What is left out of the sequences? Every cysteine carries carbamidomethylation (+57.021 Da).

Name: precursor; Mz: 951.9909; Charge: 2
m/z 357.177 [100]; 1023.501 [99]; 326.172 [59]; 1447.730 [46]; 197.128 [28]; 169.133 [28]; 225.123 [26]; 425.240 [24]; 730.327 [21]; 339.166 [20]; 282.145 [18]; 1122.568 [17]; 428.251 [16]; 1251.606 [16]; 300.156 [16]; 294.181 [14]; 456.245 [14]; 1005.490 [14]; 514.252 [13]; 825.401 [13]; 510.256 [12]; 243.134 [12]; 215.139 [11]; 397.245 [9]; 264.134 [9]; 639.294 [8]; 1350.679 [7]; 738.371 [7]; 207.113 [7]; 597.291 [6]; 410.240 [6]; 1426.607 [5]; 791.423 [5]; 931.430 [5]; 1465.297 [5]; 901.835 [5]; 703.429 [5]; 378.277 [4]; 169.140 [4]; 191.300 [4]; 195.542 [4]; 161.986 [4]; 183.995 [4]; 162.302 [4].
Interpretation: [Acetyl]-LSGGVPVEVPTSVETDFK 0.90
PTMs: acetylation on the N-terminus
Chemical formula: C85H135N19O30
Error: +2.6 ppm
Intensity explained: 85%
Cleavages seen: 13 of 17
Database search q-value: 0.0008
From protein: Aminotransferase (Fjoh_1747, A5FJ40)
Position in protein: 135-152
Species: Flavobacterium johnsoniae
Ion assignments: 169.13 is int(VP-CO) | 197.13 is int(VP) | 215.14 is a2 | 225.12 is b2-H2O | 243.13 is b2 | 282.15 is b3-H2O | 294.18 is y2 | 300.16 is b3 | 326.17 is int(PVE) | 339.17 is b4-H2O | 357.18 is b4 | 425.24 is int(VPVE) | 428.25 is a5 | 456.25 is b5 | 510.26 is y4 | 514.25 is int(PTSVE) | 639.29 is y5 | 738.37 is y6 | 825.40 is y7 | 1005.49 is y9-H2O | 1023.50 is y9 | 1122.57 is y10 | 1251.61 is y11 | 1350.68 is y12 | 1447.73 is y13

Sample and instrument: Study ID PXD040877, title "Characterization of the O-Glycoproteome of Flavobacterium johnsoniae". Species of origin: Flavobacterium johnsoniae UW101. Experimental condition: strain: UW101; extract: SDS-PAGE gel bands, trypsin digest. Proteolysis was carried out with trypsin. The experiment used Orbitrap Fusion Lumos as its mass spectrometer.